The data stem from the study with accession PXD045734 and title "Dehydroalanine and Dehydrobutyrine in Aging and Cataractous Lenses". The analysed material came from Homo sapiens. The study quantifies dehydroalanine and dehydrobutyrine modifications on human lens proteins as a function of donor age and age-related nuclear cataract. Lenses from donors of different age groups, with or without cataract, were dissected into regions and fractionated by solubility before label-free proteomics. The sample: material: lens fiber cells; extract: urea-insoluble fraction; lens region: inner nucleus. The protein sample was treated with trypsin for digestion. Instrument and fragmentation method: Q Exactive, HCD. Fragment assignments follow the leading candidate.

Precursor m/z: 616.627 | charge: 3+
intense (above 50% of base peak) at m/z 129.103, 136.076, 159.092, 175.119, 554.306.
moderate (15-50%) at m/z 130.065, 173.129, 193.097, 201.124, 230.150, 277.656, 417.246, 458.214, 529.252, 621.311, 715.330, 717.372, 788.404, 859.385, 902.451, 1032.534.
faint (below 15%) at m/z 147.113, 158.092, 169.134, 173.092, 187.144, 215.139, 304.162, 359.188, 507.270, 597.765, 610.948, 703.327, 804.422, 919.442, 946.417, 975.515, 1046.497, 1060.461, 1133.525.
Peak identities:
  136.076 Imm-Y
  158.092 y1-NH3
  159.092 Imm-W
  175.119 y1
  277.656 y4^2+
  304.162 y2
  359.188 y5^2+
  417.246 y3
  458.214 b3
  529.252 b4
  554.306 y4
  610.948 prec-NH3^3+
  715.330 b5
  717.372 y5
  788.404 y6
  859.385 b7
  902.451 y7
  946.417 b8
  1046.497 y9
  1060.461 b9
  1133.525 y10
Plausible peptides:
- RWDAWSGSNAYHIER [0.99]
Modified residues: none; Elemental formula: C82H114N26O24; Share of listed intensity explained: 60%; Backbone bonds with an ion: 12 of 14; From protein: Beta-crystallin A3 (CRYBA1, P05813); Protein's organism: Homo sapiens; Precursor neutral mass: 1846.859 Da; Stretches of unproven order: R1-D3